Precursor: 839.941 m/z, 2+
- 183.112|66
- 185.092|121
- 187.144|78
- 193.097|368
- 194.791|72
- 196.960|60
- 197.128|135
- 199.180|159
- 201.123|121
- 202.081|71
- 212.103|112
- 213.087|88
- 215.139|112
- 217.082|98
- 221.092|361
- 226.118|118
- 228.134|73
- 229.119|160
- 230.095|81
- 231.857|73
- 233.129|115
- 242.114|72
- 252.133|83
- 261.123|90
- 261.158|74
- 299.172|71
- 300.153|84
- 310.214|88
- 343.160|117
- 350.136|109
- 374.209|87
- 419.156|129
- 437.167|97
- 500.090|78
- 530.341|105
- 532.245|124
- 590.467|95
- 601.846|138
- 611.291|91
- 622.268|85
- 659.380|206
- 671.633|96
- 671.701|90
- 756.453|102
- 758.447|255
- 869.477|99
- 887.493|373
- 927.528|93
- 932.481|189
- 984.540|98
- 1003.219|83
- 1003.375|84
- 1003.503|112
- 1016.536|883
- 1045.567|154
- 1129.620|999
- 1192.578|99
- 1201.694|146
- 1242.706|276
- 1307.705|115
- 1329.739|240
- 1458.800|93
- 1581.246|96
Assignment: GYESLLEEVENIKR - 0.90
Mods: none; Monoisotopic mass: 1677.8574 Da; Intensity explained: 56%; Bond coverage: 9 of 13; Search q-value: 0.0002; Taxon: Chlorobaculum tepidum; Precursor neutral mass: 1677.867 Da; Specificity: one end was not made by the enzyme
Peaks accounted for: 1129.62 is y9+; 1016.54 is y8+; 887.49 is y7+; 193.10 is a2+; 221.09 is b2+; 1242.71 is y10+; 758.45 is y6+; 1329.74 is y11+; 659.38 is y5+; 229.12 is internal-EV; 419.16 is b4-H2O+; 532.25 is b5-H2O+; 201.12 is internal-SL; 343.16 is internal-VEN; 350.14 is b3+; 530.34 is y4+; 869.48 is y7-H2O+; 217.08 is internal-ES; 437.17 is b4+; 228.13 is internal-NI; 183.11 is internal-SL-H2O

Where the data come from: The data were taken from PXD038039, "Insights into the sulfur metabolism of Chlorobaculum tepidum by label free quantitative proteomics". The sample was taken from Chlorobaculum tepidum TLS. Experimental condition: material: whole cell lysate; time: 20 hours post incubation. Digestion enzyme: trypsin. Fragmentation type: HCD.